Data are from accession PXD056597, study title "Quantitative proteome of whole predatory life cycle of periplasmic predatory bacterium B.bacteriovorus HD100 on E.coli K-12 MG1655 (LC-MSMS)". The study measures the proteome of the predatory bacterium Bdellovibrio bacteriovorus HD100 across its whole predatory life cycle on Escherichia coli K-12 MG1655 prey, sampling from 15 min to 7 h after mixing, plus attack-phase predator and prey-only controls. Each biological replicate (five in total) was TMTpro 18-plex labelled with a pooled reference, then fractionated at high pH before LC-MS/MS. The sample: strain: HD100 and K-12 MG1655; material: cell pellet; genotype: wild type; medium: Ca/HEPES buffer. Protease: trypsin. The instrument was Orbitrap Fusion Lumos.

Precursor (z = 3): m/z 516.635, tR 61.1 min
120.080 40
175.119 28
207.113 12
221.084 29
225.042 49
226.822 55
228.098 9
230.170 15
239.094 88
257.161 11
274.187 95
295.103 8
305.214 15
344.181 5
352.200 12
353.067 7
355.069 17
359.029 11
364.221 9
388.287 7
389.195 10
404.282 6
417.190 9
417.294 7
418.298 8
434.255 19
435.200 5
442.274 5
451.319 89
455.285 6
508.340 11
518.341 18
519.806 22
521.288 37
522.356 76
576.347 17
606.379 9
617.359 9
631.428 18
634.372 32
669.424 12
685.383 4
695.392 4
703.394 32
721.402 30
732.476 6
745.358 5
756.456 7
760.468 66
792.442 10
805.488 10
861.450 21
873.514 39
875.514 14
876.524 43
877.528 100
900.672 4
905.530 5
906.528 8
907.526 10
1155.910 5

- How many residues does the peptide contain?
  9 residues in total.

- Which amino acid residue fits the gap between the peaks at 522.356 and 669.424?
  Measured gap 147.068 versus residue mass 147.068: a match to phenylalanine (F).

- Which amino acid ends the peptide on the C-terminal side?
  That is lysine (K).

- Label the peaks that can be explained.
  imm(F) 120.080 | intact tag 305.214 | b1 434.255 | y1 451.319 | b2 521.288 | y2 522.356 | a3 606.379 | b3 634.372 | y3 669.424 | b4-H2O 703.394 | b4 721.402 | y4 756.456 | b5 792.442

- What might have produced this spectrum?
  {"(tmtpro)-ESLSASFAK(tmtpro)": 0.99}

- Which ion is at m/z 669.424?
  m/z 669.424, ion y3, the last 3 residues (FAK), charge 1+.